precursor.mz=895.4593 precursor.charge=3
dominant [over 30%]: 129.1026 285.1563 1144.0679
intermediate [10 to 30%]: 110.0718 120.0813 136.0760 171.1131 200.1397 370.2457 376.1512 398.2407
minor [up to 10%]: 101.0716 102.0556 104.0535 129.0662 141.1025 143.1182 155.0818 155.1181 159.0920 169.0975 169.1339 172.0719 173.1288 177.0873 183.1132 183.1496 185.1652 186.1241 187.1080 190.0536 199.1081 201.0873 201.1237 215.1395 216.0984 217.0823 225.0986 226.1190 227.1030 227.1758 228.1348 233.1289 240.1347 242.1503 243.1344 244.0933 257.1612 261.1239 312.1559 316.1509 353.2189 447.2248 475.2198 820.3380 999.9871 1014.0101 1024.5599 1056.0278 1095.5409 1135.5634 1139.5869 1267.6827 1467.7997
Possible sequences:
* LGNLPYDVTEDSIKDFFRGLNISA [probable, 90%]
Modifications: none
Molecular formula: C121H186N30O39
Mass error: +2.5 ppm
Share of listed intensity explained: 70%
Source protein: Eukaryotic translation initiation factor 4B (Eif4b, Q8BGD9)
Residues: 100-123
Taxon: Mus musculus
Residues whose order the peaks leave open: L1-G2, D7-D11, S12-I13, F16-R18, G19-I22, S23-A24
Peaks accounted for:
102.0556: imm E
120.0813: imm F
136.0760: imm Y
143.1182: a2
171.1131: b2
172.0719: internal GN
173.1288: internal VT-CO
177.0873: y2
183.1132: internal VT-H2O
200.1397: internal NL-CO
201.1237: internal VT
228.1348: internal NL
233.1289: internal PY-CO
257.1612: a3
261.1239: internal PY
285.1563: b3
316.1509: internal DVT
370.2457: a4
376.1512: internal PYD
398.2407: b4
475.2198: internal PYDV
1014.0101: y18^2
1024.5599: y9
1056.0278: b18^2
1095.5409: y19^2
1135.5634: y20-NH3^2
1139.5869: y10
1144.0679: y20^2
1267.6827: y11
1467.7997: y13

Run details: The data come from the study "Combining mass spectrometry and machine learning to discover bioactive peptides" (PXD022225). The sample was taken from Mus musculus. Sample conditions: material: brain; strain: C57BL/KS; genotype: Lepr db/+; health: lean control; time: age 15 weeks. The peptides were not produced by a protease digestion step. Fragmentation mode: HCD.